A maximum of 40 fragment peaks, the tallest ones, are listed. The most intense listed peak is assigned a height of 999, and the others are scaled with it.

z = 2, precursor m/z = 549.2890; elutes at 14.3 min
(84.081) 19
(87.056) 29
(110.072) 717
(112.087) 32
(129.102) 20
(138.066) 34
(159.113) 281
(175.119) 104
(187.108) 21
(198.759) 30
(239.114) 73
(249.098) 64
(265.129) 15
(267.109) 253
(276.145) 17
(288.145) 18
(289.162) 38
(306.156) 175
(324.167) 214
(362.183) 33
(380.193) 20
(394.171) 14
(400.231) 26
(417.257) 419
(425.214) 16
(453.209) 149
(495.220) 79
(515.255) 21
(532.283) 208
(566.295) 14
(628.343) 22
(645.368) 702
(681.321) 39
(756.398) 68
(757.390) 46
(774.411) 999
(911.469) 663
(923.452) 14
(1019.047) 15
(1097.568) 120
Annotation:
  774.411 y6
  110.072 immonium H
  645.368 y5
  911.469 y7
  417.257 y3
  159.113 a2
  267.109 int. HE
  324.167 b3
  532.283 y4
  306.156 b3-H2O
  453.209 b4
  1097.568 parent
  175.119 y1
  495.220 int. HEID
  239.114 int. HE-CO
  756.398 y6-H2O
  249.098 int. HE-H2O
  757.390 y6-NH3
  681.321 b6
  289.162 y2
  362.183 int. HEI-H2O
  112.087 immonium R-NH3
  87.056 immonium N
  400.231 y3-NH3
  628.343 y5-NH3
  187.108 b2
  515.255 y4-NH3
  380.193 int. HEI
  84.081 immonium K-NH3
  425.214 a4
  923.452 b8
  566.295 b5
Ranking:
- SVHEIDKNR (0.99)
Mods: none | Elemental formula: C45H76N16O16 | Monoisotopic mass: 1096.5625 Da | Precursor mass error: +0.8 ppm | Explained intensity: 97% | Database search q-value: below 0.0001 | Stretches of unproven order: S1-V2

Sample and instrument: Sample organism: Schistosoma mansoni. The sample: material: esophageal fragment; time: adult, 45 days after mouse infection. Enzymatic digestion was performed using trypsin.